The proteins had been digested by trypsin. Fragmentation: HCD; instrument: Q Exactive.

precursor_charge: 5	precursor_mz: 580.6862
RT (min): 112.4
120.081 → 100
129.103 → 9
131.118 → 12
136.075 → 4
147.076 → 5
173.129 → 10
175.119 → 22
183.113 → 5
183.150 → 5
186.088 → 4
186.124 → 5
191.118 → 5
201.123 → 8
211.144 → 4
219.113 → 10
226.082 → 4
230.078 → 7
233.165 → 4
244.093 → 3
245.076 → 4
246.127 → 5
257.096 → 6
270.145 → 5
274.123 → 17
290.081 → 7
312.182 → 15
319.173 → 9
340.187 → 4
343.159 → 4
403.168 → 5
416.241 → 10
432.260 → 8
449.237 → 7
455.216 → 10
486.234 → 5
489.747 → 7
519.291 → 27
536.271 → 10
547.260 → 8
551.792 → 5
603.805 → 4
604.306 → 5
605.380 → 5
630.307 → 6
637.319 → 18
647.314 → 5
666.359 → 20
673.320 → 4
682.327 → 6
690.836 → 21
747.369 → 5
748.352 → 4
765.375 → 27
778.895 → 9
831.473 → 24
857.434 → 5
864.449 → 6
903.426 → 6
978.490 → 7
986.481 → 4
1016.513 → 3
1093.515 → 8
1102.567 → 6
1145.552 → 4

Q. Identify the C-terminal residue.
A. The residue is arginine (R).

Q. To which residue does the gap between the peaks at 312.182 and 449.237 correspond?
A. Observed difference: 137.055. Matching residue: histidine (H). Residue mass: 137.059.

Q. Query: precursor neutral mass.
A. Using (m/z − 1.00728) × 5, the mass is 2898.395 Da.

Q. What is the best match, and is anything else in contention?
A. IC[Carbamidomethyl]ESADKVLENFISSLDNVQTSHHR
Estimated confidence: secure, 99%

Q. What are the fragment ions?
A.
120.081  Imm-F
765.375  y6
175.119  y1
690.836  y12++
637.319  y5
274.123  b2
312.182  y2
536.271  y4
173.129  IS-CO internal
547.260  y9++
201.123  IS internal
1093.515  y9
230.078  DN internal
978.490  y8
449.237  y3
489.747  y8++
290.081  C[Carbamidomethyl]E internal
630.307  b11++
864.449  y7
903.426  b8
682.327  y12-NH3++
246.127  a2
647.314  y11++
183.113  IS-H2O internal
403.168  b3
604.306  y10++ 13C
748.352  y6-NH3
603.805  y10++
1145.552  b10
226.082  EN-H2O internal
343.159  LDN internal
1016.513  b9
244.093  EN internal

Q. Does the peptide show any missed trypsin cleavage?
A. No cut occurred after K7, so the count is 1.